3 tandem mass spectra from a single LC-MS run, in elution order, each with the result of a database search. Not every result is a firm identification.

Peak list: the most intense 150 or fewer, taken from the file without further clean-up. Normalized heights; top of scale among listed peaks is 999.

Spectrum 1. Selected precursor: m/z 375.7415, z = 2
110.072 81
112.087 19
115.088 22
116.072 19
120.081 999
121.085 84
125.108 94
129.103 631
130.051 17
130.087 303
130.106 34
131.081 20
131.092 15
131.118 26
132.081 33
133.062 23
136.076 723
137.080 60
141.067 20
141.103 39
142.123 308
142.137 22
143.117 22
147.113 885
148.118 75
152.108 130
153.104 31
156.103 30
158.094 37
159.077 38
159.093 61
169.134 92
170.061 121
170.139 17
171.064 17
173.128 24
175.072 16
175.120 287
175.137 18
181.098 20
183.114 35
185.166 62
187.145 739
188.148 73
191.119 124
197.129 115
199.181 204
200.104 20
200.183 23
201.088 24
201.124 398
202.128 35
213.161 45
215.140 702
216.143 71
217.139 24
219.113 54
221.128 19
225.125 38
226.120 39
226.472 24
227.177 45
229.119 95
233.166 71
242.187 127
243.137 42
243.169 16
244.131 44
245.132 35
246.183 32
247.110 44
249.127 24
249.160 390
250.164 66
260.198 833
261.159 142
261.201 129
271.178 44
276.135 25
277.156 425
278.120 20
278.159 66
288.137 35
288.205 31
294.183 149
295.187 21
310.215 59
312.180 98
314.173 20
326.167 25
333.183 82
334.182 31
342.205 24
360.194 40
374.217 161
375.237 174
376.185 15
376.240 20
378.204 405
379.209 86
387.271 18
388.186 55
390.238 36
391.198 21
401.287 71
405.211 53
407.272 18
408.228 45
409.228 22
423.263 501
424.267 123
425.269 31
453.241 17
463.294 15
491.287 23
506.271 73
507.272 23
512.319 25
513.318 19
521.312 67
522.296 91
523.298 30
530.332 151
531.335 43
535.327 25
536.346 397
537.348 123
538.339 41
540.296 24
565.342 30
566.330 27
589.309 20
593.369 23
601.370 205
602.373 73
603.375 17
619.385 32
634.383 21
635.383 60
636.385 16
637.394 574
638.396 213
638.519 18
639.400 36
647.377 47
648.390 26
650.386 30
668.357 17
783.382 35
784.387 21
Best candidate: no confident match

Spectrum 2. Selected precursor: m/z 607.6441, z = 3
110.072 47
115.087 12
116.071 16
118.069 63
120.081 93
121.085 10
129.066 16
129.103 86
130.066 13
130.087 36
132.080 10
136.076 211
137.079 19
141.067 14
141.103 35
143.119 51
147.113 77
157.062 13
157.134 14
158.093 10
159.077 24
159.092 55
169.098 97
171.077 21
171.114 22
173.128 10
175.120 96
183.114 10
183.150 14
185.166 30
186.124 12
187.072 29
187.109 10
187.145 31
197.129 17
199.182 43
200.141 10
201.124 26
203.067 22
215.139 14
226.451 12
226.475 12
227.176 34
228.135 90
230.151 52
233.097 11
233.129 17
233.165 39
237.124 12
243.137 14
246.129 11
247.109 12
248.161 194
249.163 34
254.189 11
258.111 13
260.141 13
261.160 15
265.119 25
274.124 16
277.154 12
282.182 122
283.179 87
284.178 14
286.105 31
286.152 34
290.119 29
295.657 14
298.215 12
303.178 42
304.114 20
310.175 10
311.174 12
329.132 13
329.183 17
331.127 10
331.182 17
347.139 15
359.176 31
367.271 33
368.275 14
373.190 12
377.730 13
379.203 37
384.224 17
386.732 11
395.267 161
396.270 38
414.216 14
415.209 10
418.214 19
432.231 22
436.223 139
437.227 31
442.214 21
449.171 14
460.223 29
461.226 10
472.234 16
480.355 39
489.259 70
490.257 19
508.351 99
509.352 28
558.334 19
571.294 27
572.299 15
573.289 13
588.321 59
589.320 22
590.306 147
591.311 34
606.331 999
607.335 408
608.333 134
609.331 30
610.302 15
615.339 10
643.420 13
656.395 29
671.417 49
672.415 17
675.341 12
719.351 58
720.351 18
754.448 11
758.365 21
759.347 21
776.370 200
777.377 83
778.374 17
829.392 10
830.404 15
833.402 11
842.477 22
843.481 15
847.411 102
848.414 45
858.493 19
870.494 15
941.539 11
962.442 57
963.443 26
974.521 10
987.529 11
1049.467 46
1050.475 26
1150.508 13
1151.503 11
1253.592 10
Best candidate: PAILLYTSDAGETWQR (99%)
Fragment ions: 129.066 is AG internal, 136.076 is imm(Y), 137.079 is imm(Y)+i, 141.103 is a2, 158.093 is y1-NH3, 159.077 is DA-CO internal, 159.092 is imm(W), 169.098 is b2, 175.120 is y1, 187.072 is DA internal, 199.182 is IL-CO internal, 203.067 is SD internal, 227.176 is IL internal, 237.124 is YT-CO internal, 247.109 is YT-H2O internal, 249.163 is LY-CO internal, 254.189 is a3, 258.111 is AGE internal, 265.119 is YT internal, 277.154 is LY internal, 282.182 is b3, 286.105 is TSD-H2O internal, 286.152 is y2-NH3, 295.657 is y4^2, 298.215 is AIL internal, 303.178 is y2, 304.114 is TSD internal, 331.127 is SDAG internal, 367.271 is a4, 368.275 is a4+i, 395.267 is b4, 396.270 is b4+i, 472.234 is y3-NH3, 480.355 is a5, 489.259 is y3, 490.257 is y3+i, 508.351 is b5, 509.352 is b5+i, 572.299 is y4-H2O, 590.306 is y4, 591.311 is y4+i, 643.420 is a6, 671.417 is b6, 672.415 is b6+i, 719.351 is y5, 720.351 is y5+i, 754.448 is b7-H2O, 758.365 is y6-H2O, 759.347 is y6-NH3, 776.370 is y6, 777.377 is y6+i, 778.374 is y6+2i, 829.392 is y7-H2O, 847.411 is y7, 848.414 is y7+i, 962.442 is y8, 963.443 is y8+i, 974.521 is b9, 1049.467 is y9, 1050.475 is y9+i, 1150.508 is y10, 1151.503 is y10+i

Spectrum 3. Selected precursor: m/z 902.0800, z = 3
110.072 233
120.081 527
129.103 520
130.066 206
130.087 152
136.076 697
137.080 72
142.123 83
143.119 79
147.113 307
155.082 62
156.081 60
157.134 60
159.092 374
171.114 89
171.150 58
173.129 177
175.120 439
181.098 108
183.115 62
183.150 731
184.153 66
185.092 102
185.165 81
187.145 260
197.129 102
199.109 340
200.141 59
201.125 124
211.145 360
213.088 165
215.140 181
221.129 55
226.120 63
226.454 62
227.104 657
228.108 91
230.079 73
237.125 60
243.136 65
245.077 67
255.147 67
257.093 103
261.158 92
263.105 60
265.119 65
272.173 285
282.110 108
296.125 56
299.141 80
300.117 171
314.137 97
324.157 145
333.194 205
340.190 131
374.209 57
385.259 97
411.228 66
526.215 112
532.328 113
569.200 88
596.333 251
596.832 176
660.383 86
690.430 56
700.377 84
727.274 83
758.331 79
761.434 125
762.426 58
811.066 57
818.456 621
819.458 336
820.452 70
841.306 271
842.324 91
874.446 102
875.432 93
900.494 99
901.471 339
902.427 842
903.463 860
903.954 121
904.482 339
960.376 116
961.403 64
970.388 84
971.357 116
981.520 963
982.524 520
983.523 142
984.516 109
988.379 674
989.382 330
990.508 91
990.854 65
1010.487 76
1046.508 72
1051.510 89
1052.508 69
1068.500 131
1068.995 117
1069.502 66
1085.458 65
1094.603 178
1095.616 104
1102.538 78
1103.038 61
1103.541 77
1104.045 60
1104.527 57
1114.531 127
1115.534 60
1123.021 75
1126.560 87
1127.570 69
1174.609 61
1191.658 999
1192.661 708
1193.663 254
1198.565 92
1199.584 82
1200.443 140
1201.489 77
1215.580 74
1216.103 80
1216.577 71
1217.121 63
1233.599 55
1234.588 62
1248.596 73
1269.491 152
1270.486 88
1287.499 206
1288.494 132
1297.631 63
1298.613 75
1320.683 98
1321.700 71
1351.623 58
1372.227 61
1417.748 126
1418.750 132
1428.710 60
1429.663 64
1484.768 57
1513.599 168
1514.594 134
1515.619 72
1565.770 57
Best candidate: NDN(+0.98)SHGTNFPDSPEPIYGTQFLPR (80%) / N(+0.98)DNSHGTNFPDSPEPIYGTQFLPR (15%)
Fragment ions (top candidate): 110.072 is imm(H), 120.081 is imm(F), 136.076 is imm(Y), 137.080 is imm(Y)+i, 175.120 is y1, 183.150 is PI-CO internal, 184.153 is PI-CO internal+i, 185.092 is SP internal, 199.109 is PE-CO internal, 211.145 is PI internal, 213.088 is PD internal, 227.104 is PE internal, 228.108 is PE internal+i, 230.079 is b2, 255.147 is y2-NH3, 272.173 is y2, 296.125 is SPE-H2O internal, 314.137 is SPE internal, 324.157 is PEP internal, 340.190 is EPI internal, 374.209 is PIY internal, 385.259 is y3, 526.215 is PDSPE internal, 532.328 is y4, 569.200 is b5, 596.333 is y10^2, 596.832 is y10^2+i, 660.383 is y5, 700.377 is y12-H2O^2, 727.274 is b7, 761.434 is y6, 818.456 is y7, 819.458 is y7+i, 841.306 is b8, 970.388 is b9-H2O, 971.357 is b9-NH3, 981.520 is y8, 982.524 is y8+i, 983.523 is y8+2i, 988.379 is b9, 989.382 is b9+i, 1094.603 is y9, 1095.616 is y9+i, 1191.658 is y10, 1192.661 is y10+i, 1193.663 is y10+2i, 1200.443 is b11, 1269.491 is b12-H2O, 1270.486 is b12-H2O+i, 1287.499 is b12, 1288.494 is b12+i, 1320.683 is y11, 1417.748 is y12, 1418.750 is y12+i, 1513.599 is b14, 1514.594 is b14+i

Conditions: Protease: trypsin. Fragment ions were generated by HCD.